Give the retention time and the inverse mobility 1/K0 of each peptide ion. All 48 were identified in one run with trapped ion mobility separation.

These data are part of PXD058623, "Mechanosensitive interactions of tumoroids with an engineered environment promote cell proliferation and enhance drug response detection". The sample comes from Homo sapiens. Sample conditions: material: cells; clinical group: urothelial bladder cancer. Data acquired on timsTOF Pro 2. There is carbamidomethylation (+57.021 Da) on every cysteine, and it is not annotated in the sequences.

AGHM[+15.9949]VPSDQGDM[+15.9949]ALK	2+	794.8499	8.9	0.988
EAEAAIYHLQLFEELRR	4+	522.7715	34.6	0.786
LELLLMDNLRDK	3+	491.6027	34.6	0.800
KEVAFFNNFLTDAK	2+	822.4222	34.3	1.045
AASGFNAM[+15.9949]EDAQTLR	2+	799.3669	18.2	1.017
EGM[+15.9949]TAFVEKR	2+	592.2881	9.3	0.892
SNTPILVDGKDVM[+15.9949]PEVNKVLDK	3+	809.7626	28.0	1.014
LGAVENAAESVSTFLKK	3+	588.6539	33.8	0.840
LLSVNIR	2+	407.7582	23.6	0.769
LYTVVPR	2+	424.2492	19.1	0.761
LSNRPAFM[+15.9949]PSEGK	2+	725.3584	11.2	0.952
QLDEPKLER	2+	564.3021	12.7	0.889
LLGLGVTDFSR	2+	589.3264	34.5	0.894
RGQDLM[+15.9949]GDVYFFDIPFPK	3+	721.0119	41.0	0.870
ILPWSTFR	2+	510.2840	34.2	0.830
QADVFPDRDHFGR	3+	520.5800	16.8	0.792
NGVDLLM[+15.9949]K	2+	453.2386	19.8	0.763
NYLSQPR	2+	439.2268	11.4	0.778
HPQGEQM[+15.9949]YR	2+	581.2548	5.2	0.840
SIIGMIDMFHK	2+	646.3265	37.7	0.933
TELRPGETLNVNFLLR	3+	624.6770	35.3	0.824
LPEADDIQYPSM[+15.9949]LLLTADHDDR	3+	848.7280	35.1	1.040
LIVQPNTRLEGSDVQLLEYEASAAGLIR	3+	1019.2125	41.4	1.191
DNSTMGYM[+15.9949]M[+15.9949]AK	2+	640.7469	10.0	0.886
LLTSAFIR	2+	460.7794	29.8	0.782
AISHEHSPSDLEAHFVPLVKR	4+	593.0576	23.8	0.840
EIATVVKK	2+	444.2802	9.5	0.763
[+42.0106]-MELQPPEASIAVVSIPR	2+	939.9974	42.0	1.240
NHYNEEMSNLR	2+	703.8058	12.0	0.948
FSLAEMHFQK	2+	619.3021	28.5	0.934
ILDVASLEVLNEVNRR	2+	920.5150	35.8	1.162
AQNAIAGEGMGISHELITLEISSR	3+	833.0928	37.4	1.073
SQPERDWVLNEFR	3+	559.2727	30.4	0.781
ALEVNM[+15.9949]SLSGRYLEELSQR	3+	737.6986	26.8	0.929
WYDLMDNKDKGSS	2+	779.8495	22.7	1.022
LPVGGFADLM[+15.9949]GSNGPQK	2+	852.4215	29.2	1.045
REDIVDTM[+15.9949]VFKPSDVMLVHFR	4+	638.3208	34.1	0.900
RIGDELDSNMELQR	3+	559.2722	21.5	0.781
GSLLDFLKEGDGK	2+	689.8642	36.0	0.970
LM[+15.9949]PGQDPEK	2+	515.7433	7.7	0.808
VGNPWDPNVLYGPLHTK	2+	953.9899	33.5	1.114
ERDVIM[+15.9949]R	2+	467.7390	6.9	0.769
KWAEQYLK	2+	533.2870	16.6	0.841
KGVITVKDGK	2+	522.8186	6.4	0.825
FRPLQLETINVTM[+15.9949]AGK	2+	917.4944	30.4	1.113
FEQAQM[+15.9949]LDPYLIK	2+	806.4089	31.4	1.034
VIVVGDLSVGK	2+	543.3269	30.2	0.843
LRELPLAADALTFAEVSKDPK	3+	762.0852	36.1	1.041